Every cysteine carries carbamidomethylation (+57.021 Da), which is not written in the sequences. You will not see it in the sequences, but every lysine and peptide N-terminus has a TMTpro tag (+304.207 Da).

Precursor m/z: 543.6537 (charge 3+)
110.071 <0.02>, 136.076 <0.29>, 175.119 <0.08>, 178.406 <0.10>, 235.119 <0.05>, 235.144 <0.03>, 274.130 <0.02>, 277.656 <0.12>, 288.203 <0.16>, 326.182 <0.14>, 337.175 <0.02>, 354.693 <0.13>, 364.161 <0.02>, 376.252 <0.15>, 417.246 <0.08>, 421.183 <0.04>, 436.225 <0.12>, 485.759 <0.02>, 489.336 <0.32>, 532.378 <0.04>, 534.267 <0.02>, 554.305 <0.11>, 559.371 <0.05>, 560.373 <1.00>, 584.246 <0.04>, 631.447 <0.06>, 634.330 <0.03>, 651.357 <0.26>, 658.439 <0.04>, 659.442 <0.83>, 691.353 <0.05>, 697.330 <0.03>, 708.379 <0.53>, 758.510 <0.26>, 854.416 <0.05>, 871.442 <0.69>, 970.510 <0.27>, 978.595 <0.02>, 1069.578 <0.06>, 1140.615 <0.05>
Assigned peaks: 175.119 = y1+ +R, 288.203 = y2+ +I, 417.246 = y3+ +E, 554.305 = y4+ +H, 277.656 = y4++, 651.357 = y5+ +P, 326.182 = y5++, 708.379 = y6+ +G, 354.693 = y6++, 871.442 = y7+ +Y, 436.225 = y7++, 970.510 = y8+ +V, 485.759 = y8++, 1069.578 = y9+ +V, 1140.615 = y10+ +A, 376.252 = b1+ +A, 489.336 = b2+ +L, 560.373 = b3+ +A, 659.442 = b4+ +V, 758.510 = b5+ +V, 978.595 = b7+ +YG, 634.330 = y5-NH3+, 691.353 = y6-NH3+, 854.416 = y7-NH3+, 532.378 = a3+, 631.447 = a4+, 235.119 = internal PH, 364.161 = internal PHE, 421.183 = internal GPHE, 110.071 = H immonium, 136.076 = Y immonium
First choice: ALAVVYGPHEIR
Confidence in the match: 0.99
Next best: n/a
Molecular formula: C69[13C]7H122N18[15N]2O19
Precursor error: +1.4 ppm
Matched intensity: 94%
Backbone bonds with an ion: 11 of 11
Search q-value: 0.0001
Protein: Exosome complex component RRP41 (EXOSC4, Q9NPD3)
Protein positions: 48-59
Taxon: Homo sapiens
Measured neutral mass: 1627.939 Da
Order not shown by the fragments: none

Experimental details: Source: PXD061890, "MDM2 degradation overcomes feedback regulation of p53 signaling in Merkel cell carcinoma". Sample origin: Homo sapiens. Peptides were generated by digestion with trypsin. Acquisition: HCD on Orbitrap Fusion Lumos.